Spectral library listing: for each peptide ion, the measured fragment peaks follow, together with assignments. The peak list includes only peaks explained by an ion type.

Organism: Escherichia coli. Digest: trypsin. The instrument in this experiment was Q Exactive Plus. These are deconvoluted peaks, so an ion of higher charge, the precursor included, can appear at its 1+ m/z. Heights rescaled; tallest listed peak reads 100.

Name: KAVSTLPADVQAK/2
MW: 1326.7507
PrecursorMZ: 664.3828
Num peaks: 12
101.071 9 imm(Q)
129.103 72 y1-H2O
147.113 12 y1
183.112 17 b2-NH3
200.140 9 b2
218.149 18 y2
299.207 16 b3
600.376 14 b6
728.390 100 y7
883.481 15 b9
1029.548 64 y10
1128.620 25 y11
Reliability: confident

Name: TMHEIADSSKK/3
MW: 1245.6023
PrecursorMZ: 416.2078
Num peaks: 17
110.072 45 imm(H)
129.102 90 y1-H2O
130.087 19 y1-NH3
147.113 12 y1
205.100 16 a2
216.134 15 y4-H2O++
225.139 39 y4++
267.110 14 int. HE
362.241 14 y3
370.154 8 b3
398.149 6 int. MHE
449.272 40 y4
499.197 38 b4
546.288 8 y5-H2O
564.299 68 y5
635.340 17 y6
1014.525 100 y9
Reliability: confident